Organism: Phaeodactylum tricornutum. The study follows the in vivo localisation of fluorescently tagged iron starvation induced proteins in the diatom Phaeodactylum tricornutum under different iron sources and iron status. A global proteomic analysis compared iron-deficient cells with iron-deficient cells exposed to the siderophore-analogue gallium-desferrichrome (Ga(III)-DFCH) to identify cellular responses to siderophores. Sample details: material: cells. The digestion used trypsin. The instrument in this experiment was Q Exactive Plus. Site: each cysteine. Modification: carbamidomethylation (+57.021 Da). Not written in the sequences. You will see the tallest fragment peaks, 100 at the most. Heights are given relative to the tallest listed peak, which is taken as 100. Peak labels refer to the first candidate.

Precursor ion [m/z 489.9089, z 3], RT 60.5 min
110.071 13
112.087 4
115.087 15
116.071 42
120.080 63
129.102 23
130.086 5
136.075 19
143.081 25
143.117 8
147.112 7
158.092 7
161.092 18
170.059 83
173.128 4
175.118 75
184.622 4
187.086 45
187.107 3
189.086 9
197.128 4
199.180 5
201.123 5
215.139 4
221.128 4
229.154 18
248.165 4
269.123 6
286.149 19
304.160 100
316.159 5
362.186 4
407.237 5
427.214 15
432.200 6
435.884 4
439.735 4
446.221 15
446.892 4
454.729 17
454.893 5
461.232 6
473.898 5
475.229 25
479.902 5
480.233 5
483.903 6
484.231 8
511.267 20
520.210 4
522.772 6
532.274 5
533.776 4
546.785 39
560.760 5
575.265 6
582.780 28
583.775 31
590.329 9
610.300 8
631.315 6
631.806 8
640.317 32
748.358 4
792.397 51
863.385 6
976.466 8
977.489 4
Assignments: none made
Possible sequences: unidentified